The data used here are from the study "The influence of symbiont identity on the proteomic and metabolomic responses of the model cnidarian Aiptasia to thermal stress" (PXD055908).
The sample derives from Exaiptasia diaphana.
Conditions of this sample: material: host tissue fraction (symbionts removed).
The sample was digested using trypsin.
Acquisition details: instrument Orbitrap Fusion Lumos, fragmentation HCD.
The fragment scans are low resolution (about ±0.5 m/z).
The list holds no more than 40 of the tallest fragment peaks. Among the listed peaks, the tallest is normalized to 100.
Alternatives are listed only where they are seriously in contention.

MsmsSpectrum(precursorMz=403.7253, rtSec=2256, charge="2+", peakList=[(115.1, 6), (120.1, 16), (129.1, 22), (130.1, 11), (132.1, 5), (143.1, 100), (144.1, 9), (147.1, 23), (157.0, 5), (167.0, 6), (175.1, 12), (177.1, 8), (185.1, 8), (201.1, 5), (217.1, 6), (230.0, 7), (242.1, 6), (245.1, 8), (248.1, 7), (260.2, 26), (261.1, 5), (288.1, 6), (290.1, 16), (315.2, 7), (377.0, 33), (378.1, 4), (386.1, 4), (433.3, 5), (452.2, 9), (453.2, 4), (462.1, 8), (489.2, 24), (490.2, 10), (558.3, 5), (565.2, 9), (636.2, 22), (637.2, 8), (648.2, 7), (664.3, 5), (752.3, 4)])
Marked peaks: 147.1: y1+, 260.2: y2+, 489.2: y5+, 245.1: y5++, 636.2: y6+, 129.1: y1-H2O+, 242.1: y2-H2O+, 143.1: a1+, 290.1: a2+, 120.1: imm F, 490.2: y5+ isotope, 637.2: y6+ isotope
Best match: [Carbamidomethyl]-IFGGDIK
Confidence: 90%
PTMs: carbamidomethylation on the N-terminus
Calculated mass: 805.4334 Da
Precursor mass error: +3.3 ppm
Explained intensity: 57%
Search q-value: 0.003
From protein: Protein disulfide-isomerase (A0A913X8F3)
Protein's organism: Exaiptasia diaphana
Stretches of unproven order: G3-D5